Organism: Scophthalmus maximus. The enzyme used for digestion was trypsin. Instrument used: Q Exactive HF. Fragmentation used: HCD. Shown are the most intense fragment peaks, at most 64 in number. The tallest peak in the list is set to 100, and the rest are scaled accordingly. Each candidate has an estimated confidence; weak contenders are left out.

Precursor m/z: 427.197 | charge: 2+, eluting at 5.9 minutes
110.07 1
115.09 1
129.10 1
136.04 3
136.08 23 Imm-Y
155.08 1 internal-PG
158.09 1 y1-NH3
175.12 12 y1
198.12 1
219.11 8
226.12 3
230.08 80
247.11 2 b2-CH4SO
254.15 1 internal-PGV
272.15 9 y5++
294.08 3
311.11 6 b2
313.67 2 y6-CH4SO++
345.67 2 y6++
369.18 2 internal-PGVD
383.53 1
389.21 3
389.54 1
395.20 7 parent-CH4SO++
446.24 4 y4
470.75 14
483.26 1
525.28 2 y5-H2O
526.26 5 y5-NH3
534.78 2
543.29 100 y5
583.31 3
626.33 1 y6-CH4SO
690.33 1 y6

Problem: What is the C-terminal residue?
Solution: The residue is arginine (R).

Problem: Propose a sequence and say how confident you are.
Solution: YM[+15.9949]PGVDR (99%)

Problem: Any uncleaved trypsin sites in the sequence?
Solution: The peptide contains none.

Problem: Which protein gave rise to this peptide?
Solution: Fibrinogen C-terminal domain-containing protein (F2P81_010077, A0A6A4STC1), residues 118 to 124; it is shared, with other genes numbering 2.

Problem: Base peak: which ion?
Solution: That's y5 at m/z 543.29, in other words the last 5 residues (PGVDR), charge 1+.